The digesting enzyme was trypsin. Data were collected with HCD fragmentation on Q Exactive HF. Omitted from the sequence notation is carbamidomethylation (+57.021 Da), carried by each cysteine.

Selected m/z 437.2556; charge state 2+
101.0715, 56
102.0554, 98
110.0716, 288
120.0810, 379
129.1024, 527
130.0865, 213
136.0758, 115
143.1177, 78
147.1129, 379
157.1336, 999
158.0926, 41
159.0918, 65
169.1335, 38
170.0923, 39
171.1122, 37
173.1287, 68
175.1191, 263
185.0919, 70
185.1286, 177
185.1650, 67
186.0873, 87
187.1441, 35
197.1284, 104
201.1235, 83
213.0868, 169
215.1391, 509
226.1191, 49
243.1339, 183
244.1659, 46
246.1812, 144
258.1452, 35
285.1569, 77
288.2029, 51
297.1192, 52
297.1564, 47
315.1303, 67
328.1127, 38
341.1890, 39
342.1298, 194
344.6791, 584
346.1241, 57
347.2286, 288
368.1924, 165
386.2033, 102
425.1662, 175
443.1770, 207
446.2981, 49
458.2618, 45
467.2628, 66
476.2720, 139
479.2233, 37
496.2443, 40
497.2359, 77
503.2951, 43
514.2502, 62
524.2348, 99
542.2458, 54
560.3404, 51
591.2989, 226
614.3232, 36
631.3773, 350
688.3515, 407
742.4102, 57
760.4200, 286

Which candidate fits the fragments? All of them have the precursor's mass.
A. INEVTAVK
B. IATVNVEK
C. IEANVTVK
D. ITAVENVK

C, IEANVTVK. Number of matched b and y ions: 3 for A, 3 for B, 8 for C and 4 for D.

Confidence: 99%
Annotation: Imm-E at 102.0554; y1-H2O at 129.1024; y1-NH3 at 130.0865; y1 at 147.1129; a2 at 215.1391; b2 at 243.1339; y2 at 246.1812; int ANV at 285.1569; int EAN-H2O at 297.1192; int EAN at 315.1303; y3 at 347.2286; int ANVT at 386.2033; y4 at 446.2981; y5 at 560.3404; y6 at 631.3773; y7-H2O at 742.4102; y7 at 760.4200